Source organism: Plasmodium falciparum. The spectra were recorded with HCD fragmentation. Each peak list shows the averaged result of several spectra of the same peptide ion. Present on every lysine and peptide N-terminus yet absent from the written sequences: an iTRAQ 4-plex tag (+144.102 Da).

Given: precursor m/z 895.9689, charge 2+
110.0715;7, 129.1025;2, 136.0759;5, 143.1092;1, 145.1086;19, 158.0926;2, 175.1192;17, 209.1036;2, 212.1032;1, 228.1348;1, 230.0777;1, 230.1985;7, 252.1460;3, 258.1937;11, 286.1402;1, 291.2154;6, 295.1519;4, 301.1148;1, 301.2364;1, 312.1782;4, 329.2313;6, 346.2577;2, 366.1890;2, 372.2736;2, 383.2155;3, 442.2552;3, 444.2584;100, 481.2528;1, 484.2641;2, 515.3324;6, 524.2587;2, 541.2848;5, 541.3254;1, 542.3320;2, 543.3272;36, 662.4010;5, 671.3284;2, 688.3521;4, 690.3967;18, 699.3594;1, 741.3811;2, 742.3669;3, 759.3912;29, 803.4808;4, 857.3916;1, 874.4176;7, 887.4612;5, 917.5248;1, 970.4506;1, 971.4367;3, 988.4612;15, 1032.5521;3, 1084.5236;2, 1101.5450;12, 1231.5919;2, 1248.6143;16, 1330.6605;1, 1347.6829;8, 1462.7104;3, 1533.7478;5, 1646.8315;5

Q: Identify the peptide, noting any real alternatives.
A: LADVFINDAFGTAHR, probability 99%

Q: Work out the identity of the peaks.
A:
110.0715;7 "imm. H", 129.1025;2 "?", 136.0759;5 "?", 143.1092;1 "?", 145.1086;19 "intact tag", 158.0926;2 "y1-17", 175.1192;17 "y1", 209.1036;2 "internal AH", 212.1032;1 "?", 228.1348;1 "internal IN", 230.0777;1 "internal ND", 230.1985;7 "a1", 252.1460;3 "?", 258.1937;11 "b1", 286.1402;1 "internal ADV", 291.2154;6 "?", 295.1519;4 "y2-17", 301.1148;1 "internal NDA", 301.2364;1 "a2", 312.1782;4 "y2", 329.2313;6 "b2", 346.2577;2 "?", 366.1890;2 "y3-17", 372.2736;2 "?", 383.2155;3 "y3", 442.2552;3 "?", 444.2584;100 "b3", 481.2528;1 "?", 484.2641;2 "y4", 515.3324;6 "a4", 524.2587;2 "y5-17", 541.2848;5 "y5", 541.3254;1 "?", 542.3320;2 "?", 543.3272;36 "b4", 662.4010;5 "a5", 671.3284;2 "y6-17", 688.3521;4 "y6", 690.3967;18 "b5", 699.3594;1 "?", 741.3811;2 "y7-18", 742.3669;3 "y7-17", 759.3912;29 "y7", 803.4808;4 "b6", 857.3916;1 "y8-17", 874.4176;7 "y8", 887.4612;5 "precursor-17^2+", 917.5248;1 "b7", 970.4506;1 "y9-18", 971.4367;3 "y9-17", 988.4612;15 "y9", 1032.5521;3 "b8", 1084.5236;2 "y10-17", 1101.5450;12 "y10", 1231.5919;2 "y11-17", 1248.6143;16 "y11", 1330.6605;1 "y12-17", 1347.6829;8 "y12", 1462.7104;3 "y13", 1533.7478;5 "y14", 1646.8315;5 "?"

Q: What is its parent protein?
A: Phosphoglycerate kinase (PGK, P27362), residues 156 to 170.

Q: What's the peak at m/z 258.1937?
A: The annotation at m/z 258.1937 is b1, which stands for the first residue (L), charge 1+.

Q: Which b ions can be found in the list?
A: b1, b2, b3, b4, b5, b6, b7 and b8.